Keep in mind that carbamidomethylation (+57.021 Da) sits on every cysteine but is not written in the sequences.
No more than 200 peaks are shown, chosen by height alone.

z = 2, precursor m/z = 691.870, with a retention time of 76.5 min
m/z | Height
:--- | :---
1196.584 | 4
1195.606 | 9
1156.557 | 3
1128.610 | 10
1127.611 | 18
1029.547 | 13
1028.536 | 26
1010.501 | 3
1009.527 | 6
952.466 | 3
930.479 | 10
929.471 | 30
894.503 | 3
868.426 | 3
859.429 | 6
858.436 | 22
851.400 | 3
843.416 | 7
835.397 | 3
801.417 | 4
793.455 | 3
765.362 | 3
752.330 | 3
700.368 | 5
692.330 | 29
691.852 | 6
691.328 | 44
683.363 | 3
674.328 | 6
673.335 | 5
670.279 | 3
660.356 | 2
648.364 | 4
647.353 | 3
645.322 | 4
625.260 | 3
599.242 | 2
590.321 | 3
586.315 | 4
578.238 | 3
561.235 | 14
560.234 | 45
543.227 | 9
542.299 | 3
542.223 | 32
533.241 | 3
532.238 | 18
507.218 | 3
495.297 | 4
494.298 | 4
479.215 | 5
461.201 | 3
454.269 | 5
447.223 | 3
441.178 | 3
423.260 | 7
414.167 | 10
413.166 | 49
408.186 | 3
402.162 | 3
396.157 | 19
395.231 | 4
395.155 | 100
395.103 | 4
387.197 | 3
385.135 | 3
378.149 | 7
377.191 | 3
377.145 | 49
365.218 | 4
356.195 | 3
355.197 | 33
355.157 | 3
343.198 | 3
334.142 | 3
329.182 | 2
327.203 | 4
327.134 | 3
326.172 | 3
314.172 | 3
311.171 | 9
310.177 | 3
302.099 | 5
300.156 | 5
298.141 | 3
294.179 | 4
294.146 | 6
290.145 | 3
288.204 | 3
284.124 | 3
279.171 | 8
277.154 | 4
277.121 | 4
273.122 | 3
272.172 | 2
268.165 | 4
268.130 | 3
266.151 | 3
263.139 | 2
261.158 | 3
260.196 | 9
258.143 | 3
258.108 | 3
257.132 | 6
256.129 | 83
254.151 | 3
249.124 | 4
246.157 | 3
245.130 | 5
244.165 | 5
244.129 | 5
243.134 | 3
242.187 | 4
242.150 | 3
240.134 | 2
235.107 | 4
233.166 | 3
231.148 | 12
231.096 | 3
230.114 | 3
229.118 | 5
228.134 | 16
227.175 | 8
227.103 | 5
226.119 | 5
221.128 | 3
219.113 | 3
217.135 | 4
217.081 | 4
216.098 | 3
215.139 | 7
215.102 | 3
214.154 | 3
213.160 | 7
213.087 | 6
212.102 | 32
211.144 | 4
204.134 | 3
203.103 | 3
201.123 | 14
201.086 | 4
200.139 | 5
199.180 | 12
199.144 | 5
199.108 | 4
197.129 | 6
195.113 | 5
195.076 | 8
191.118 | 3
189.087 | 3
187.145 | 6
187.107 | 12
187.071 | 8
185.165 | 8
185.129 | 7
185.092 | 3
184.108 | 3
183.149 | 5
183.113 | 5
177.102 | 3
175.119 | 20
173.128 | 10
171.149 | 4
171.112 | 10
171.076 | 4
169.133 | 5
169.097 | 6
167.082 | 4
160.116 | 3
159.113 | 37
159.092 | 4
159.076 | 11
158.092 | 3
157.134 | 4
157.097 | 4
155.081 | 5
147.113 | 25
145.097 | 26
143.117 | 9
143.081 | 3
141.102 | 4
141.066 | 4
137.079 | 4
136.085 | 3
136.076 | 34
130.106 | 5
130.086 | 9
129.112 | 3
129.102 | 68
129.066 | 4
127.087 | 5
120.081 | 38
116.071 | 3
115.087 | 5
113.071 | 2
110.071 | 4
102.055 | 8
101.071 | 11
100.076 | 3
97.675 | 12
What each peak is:
y(1)	147.113
y(2)	260.196
y(3)	423.260
y(4)	586.315
y(5)	700.368
y(6)	801.417
y(7)	858.436
y(8)	929.471
y(9)	1028.536
y(10)	1127.611
b(2)	256.129
b(3)	355.197
b(4)	454.269
b(7)	683.363
y(1)-H2O	129.102
y(1)-NH3	130.086
y(2)-H2O	242.187
a(1)	100.076
a(2)	228.134
a(3)	327.203
internal-AGT-H2O	212.102
internal-AGT	230.114
internal-VAGT	329.182
internal-NYY	441.178
internal-TNYY	542.223
immonium Q	101.071
immonium Y	136.076
y(1)-H2O iso1	130.106
immonium Y iso1	137.079
b(2) iso1	257.132
internal-TNYY iso1	543.227
y(8) iso1	930.479
y(9) iso1	1029.547
y(10) iso1	1128.610
Peptide call: [Delta:H(2)C(2)]-TQVVAGTNYYIK, strong, 85%; else another sequence or form, very weak, 15%
Modifications: an acetaldehyde adduct on the N-terminus
Calculated mass: 1381.7242 Da
Intensity explained: 32%
Backbone bonds with an ion: 10 of 11
From protein: Cystatin-A (CSTA, P01040)
Measured neutral mass: 1381.725 Da

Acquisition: The sample was sourced from Homo sapiens. Recorded for this sample: material: dental calculus (archaeological). Digestion of the proteins employed trypsin. Fragmentation by HCD; spectra measured on Q Exactive Plus.